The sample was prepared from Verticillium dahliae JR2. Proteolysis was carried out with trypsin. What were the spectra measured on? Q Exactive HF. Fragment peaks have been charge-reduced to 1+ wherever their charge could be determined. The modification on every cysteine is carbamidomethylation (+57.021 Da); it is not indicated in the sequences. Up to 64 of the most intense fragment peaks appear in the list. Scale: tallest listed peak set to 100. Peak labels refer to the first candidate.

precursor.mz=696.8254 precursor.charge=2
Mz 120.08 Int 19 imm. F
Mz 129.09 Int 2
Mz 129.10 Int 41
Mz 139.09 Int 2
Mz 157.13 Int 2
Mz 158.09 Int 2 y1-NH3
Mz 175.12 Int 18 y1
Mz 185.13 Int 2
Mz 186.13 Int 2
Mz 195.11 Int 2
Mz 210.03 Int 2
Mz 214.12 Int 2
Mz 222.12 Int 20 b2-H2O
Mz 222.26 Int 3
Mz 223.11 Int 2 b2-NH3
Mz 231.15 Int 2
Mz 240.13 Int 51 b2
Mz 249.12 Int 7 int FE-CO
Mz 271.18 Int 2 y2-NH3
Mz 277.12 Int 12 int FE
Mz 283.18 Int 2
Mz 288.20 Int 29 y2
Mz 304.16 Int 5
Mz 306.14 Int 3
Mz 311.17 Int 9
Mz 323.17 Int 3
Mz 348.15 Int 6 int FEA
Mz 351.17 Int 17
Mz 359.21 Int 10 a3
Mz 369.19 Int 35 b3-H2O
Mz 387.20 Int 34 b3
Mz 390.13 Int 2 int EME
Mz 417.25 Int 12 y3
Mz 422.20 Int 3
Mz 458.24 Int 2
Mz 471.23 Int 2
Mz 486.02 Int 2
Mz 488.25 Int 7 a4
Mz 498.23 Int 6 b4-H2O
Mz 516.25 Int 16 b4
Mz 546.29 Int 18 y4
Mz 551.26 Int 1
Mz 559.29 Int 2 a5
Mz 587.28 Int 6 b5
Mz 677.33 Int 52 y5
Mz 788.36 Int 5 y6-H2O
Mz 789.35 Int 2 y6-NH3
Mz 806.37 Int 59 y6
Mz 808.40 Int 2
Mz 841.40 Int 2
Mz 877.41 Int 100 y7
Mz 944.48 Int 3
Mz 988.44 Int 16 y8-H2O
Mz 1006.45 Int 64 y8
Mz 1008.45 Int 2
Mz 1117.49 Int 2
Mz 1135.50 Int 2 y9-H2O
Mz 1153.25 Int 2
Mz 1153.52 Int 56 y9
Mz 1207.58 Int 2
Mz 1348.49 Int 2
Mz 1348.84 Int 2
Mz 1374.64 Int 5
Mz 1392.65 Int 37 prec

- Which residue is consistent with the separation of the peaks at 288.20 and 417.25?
  The spacing of 129.05 matches glutamate (E), whose residue mass is 129.04.

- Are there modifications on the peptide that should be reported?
  Yes, cyclisation to pyroglutamate on the N-terminus.

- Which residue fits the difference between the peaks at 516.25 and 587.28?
  Between the peaks lies a gap of 71.03, matching alanine (A), for which the residue mass is 71.04.

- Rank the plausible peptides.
  [-17.0265]-QKFEAEMEEIR [99%]